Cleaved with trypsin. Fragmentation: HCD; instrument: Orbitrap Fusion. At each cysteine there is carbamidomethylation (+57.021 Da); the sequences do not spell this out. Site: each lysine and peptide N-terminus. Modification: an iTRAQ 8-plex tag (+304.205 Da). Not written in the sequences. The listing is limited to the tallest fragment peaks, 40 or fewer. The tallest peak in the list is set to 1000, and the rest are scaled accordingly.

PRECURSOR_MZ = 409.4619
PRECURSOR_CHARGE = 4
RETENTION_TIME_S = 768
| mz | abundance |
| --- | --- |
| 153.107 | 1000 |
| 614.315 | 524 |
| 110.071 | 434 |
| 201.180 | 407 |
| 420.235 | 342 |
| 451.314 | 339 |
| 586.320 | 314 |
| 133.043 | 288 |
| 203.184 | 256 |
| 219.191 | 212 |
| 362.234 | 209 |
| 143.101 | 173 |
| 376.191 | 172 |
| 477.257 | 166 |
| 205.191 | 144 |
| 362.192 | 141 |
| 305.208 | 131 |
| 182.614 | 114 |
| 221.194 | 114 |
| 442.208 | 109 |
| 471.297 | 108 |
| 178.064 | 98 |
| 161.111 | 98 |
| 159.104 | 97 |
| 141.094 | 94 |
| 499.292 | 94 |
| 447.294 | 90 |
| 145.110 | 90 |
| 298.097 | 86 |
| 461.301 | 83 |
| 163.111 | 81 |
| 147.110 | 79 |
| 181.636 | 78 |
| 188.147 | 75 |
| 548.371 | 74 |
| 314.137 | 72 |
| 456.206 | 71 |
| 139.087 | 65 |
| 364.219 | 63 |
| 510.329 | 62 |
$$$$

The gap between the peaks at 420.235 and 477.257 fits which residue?
Observed difference: 57.022. Matching residue: glycine (G). Residue mass: 57.021.

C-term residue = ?
K, lysine.

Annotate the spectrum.
Imm-H = 110.07 | Imm-C(cam) = 133.04 | cleaved tag = 305.21 | b4^2 = 376.19 | b1 = 420.24 | y1 = 451.31 | b5^2 = 456.21 | b2 = 477.26 | a3 = 586.32 | b3 = 614.32

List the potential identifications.
* DGHHCCLK (confidence 99%)

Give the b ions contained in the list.
b1, b2, b3, b4 and b5.

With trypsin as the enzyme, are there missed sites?
No.

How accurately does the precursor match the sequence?
The expected m/z is 409.4642, making the error -5.7 ppm.